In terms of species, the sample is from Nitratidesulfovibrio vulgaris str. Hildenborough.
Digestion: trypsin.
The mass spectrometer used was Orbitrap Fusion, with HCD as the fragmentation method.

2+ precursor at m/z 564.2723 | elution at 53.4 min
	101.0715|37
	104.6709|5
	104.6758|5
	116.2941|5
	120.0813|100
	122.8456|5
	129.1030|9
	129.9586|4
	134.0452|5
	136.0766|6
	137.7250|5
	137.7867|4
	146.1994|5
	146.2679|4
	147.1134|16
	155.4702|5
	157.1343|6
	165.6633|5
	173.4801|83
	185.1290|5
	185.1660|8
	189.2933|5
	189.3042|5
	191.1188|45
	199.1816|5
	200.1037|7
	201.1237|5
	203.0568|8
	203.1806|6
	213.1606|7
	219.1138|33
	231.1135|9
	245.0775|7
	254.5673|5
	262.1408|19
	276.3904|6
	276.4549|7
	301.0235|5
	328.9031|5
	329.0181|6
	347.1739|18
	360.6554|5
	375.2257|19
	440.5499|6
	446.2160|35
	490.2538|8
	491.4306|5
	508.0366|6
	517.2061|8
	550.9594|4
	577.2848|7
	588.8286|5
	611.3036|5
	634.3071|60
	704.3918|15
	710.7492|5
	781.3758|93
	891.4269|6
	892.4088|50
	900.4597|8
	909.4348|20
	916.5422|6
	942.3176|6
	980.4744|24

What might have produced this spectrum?
#1 FAQFGSDLDK (99%)

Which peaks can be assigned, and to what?
120.0813 is imm. F, 781.3758 is y7, 634.3071 is y6, 892.4088 is y8-NH3, 191.1188 is a2, 101.0715 is imm. Q, 446.2160 is y8-H2O 2+, 219.1138 is b2, 980.4744 is y9, 909.4348 is y8, 375.2257 is y3, 262.1408 is y2, 347.1739 is b3, 147.1134 is y1, 129.1030 is y1-H2O, 490.2538 is y4, 577.2848 is y5, 200.1037 is int. AQ, 891.4269 is y8-H2O

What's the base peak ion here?
That peak, m/z 120.0813, is imm. F: the immonium ion of phenylalanine.

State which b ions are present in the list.
b2 and b3.

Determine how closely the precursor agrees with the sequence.
From the calculated m/z, 564.2720, an error of +0.5 ppm follows.